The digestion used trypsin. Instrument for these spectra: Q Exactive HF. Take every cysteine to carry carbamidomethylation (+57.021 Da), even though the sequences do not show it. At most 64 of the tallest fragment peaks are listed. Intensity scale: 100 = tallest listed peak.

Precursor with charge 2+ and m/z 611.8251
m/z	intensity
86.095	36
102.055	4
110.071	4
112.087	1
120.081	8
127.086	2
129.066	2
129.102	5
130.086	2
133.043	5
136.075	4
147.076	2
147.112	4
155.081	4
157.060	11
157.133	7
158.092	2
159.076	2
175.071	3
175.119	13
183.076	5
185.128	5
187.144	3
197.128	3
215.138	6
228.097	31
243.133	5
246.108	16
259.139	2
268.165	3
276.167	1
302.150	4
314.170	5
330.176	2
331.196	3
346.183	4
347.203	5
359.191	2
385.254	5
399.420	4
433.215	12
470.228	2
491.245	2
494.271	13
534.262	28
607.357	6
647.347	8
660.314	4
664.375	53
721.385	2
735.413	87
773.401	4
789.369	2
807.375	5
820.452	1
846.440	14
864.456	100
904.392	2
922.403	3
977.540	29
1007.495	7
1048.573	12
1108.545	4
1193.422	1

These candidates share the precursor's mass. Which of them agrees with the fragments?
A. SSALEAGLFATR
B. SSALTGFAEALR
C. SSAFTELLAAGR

Option: A; peptide: SSALEAGLFATR. Matched ions (b and y): 13 for A, 7 for B and 5 for C.

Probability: 0.99
Peak identities: y1 at 175.119, y2 at 276.167, y3 at 347.203, y4 at 494.271, y5 at 607.357, y6 at 664.375, y7 at 735.413, y8 at 864.456, y9 at 977.540, y10 at 1048.573, b2 at 175.071, b3 at 246.108, b4 at 359.191, y1-NH3 at 158.092, y2-NH3 at 259.139, y3-NH3 at 330.176, y6-NH3 at 647.347, y8-H2O at 846.440, b2-H2O at 157.060, b3-H2O at 228.097, b5-H2O at 470.228, a2 at 147.076, a4 at 331.196, internal-AG at 129.066, internal-AL-CO at 157.133, internal-SA at 159.076, internal-AL at 185.128, internal-LE-CO at 215.138, internal-LE at 243.133, internal-ALE at 314.170, imm(L/I) at 86.095, imm(E) at 102.055, imm(R-NH3) at 112.087, imm(F) at 120.081
Probably co-isolated: GPFYGECVDCLTSGNR [z=3] - b2 at 155.081, b3 at 302.150, y3 at 346.183, y4 at 433.215, y5 at 534.262, y7 at 807.375, y8 at 922.403